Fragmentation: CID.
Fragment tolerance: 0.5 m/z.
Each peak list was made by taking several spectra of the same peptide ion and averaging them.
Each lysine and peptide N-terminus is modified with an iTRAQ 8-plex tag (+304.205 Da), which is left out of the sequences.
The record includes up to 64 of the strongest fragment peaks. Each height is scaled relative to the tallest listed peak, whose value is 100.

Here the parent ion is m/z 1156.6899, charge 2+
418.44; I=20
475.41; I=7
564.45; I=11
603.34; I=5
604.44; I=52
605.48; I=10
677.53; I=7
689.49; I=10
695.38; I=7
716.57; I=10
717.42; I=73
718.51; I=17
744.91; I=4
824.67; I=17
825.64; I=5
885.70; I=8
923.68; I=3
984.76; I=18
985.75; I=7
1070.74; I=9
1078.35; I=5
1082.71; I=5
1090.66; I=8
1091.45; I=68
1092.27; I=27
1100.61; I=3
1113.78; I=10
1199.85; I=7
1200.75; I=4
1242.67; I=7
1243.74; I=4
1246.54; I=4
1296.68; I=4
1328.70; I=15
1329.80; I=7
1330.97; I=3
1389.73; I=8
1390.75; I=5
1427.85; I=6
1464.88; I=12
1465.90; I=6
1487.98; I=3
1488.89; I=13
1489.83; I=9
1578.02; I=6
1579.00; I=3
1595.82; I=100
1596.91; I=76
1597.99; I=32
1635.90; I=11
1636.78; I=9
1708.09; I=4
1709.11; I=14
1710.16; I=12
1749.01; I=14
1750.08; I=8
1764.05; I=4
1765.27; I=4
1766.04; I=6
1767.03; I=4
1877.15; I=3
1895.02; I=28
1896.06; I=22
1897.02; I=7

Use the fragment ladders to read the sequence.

Precursor m/z 1156.6899 at 2+ works out to 2311.365 Da neutral mass.

In the y series, reading runs from the C-terminus and begins at water plus a proton (19.018):
y2 564.45: +545.43 = maybe K(+304.21) + L/I; order not shown
y3 677.53: +113.08 = L/I
y4 824.67: +147.14 = F
y5 923.68: +99.01 = V
y6 1070.74: +147.06 = F
y7 1199.85: +129.11 = E
y8 1328.70: +128.85 = E
y9 1427.85: +99.15 = V
y11 1595.82: +167.97 = maybe A + P; order not shown
y12 1709.11: +113.29 = L/I
y(n) 1895.02: +185.91 = maybe W, or A + D, or E + G, or S + V; order not shown
Between the last y ion and the whole peptide (MH+): 417.35 = L/I with the terminal +304.21

b ions read from the N-terminal end; the starting point is a proton (1.007):
b1 418.44: +417.43 = L/I with the terminal +304.21
b2 475.41: +56.97 = G
b3 604.44: +129.03 = E
b4 717.42: +112.98 = L/I
b6 885.70: +168.28 = maybe A + P; order not shown
b7 984.76: +99.06 = V
b8 1113.78: +129.02 = E
b9 1242.67: +128.89 = E
b10 1389.73: +147.06 = F
b11 1488.89: +99.16 = V
b12 1635.90: +147.01 = F
b13 1749.01: +113.11 = L/I
Beyond the last b ion, up to the whole peptide (MH+, less water): 545.35 = maybe K(+304.21) + L/I; order not shown

Putting the steps together: LGEL<gap 168.28>VEEFVFL<gap 545.43>. This is not a full sequence. Read L as L or I.

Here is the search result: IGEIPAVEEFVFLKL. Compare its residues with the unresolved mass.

168.28 = PA (calculated 168.090)
545.43 = K[+304.2054]L (calculated 545.384)
The peptide's calculated mass is 2311.365 Da.

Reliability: almost certain
Marked peaks:
418.44  b1
475.41  b2
564.45  y2
604.44  b3
605.48  b3 isotope
677.53  y3
689.49  a4
717.42  b4
718.51  b4 isotope
824.67  y4
825.64  y4 isotope
885.70  b6
923.68  y5
984.76  b7
985.75  b7 isotope
1070.74  y6
1091.45  b14++
1113.78  b8
1199.85  y7
1200.75  y7 isotope
1242.67  b9
1243.74  b9 isotope
1328.70  y8
1329.80  y8 isotope
1389.73  b10
1390.75  b10 isotope
1427.85  y9
1488.89  b11
1489.83  b11 isotope
1578.02  y11-H2O
1595.82  y11
1596.91  y11 isotope
1635.90  b12
1636.78  b12 isotope
1709.11  y12
1710.16  y12 isotope
1749.01  b13
1750.08  b13 isotope
1877.15  y14-H2O
1895.02  y14
1896.06  y14 isotope